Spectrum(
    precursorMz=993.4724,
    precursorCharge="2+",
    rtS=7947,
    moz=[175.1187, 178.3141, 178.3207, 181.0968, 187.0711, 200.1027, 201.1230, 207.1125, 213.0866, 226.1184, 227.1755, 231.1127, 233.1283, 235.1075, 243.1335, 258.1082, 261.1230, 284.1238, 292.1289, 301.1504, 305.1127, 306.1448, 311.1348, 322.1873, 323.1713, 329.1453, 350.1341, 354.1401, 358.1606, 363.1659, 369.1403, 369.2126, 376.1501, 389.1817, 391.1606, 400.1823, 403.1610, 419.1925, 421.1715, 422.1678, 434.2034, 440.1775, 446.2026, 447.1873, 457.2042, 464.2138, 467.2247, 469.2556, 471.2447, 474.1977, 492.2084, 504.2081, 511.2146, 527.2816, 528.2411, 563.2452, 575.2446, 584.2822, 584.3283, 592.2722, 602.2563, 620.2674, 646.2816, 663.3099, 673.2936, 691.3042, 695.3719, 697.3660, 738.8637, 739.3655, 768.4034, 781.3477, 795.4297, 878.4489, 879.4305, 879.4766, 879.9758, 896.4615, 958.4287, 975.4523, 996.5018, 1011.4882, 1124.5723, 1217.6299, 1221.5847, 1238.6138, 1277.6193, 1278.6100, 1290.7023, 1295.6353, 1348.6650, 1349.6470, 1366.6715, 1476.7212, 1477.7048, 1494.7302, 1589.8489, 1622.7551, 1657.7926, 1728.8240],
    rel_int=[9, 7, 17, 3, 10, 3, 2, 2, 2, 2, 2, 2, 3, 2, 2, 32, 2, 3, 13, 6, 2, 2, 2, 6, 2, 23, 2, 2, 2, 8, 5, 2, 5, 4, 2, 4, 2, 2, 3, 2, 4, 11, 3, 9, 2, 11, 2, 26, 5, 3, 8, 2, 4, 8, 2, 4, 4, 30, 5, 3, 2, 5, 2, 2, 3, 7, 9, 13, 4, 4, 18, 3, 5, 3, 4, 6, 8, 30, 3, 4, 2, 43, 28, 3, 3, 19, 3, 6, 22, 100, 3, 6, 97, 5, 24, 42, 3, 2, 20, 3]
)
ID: GEAAYQAGNLDQAIDFFR
Estimated probability: 99%
Theoretical neutral mass: 1984.9279 Da | Cleavages seen: 16 of 17 | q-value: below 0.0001 | Neutral mass: 1984.930 Da | Order not shown by the fragments: G1-E2
Assigned peaks: 175.1187 [y1], 187.0711 [b2], 200.1027 [internal QA], 207.1125 [internal AY-CO], 235.1075 [internal AY], 258.1082 [b3], 292.1289 [internal YQ], 301.1504 [a4], 306.1448 [internal AAY], 311.1348 [b4-H2O], 322.1873 [y2], 329.1453 [b4], 363.1659 [internal AYQ], 400.1823 [internal GNLD], 434.2034 [internal AAYQ], 464.2138 [a5], 469.2556 [y3], 474.1977 [b5-H2O], 492.2084 [b5], 584.2822 [y4], 592.2722 [a6], 602.2563 [b6-H2O], 620.2674 [b6], 663.3099 [a7], 673.2936 [b7-H2O], 691.3042 [b7], 697.3660 [y5], 738.8637 [y13-H2O²⁺], 739.3655 [y13-H2O²⁺ isotope], 768.4034 [y6], 878.4489 [y7-H2O], 879.4305 [y7-NH3], 896.4615 [y7], 958.4287 [b10-NH3], 975.4523 [b10], 1011.4882 [y8], 1124.5723 [y9], 1221.5847 [y10-NH3], 1238.6138 [y10], 1277.6193 [y11-H2O], 1278.6100 [y11-NH3], 1295.6353 [y11], 1348.6650 [y12-H2O], 1349.6470 [y12-NH3], 1366.6715 [y12], 1476.7212 [y13-H2O], 1477.7048 [y13-NH3], 1494.7302 [y13], 1657.7926 [y14], 1728.8240 [y15]

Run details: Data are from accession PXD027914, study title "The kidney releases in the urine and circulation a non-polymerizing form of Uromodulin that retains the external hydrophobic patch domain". Experimental condition: organism: Homo sapiens; method: Orbitrap Fusion Lumos, trypsin digest, EThcD. Digestion of the proteins employed trypsin. Precursor fragmentation: HCD.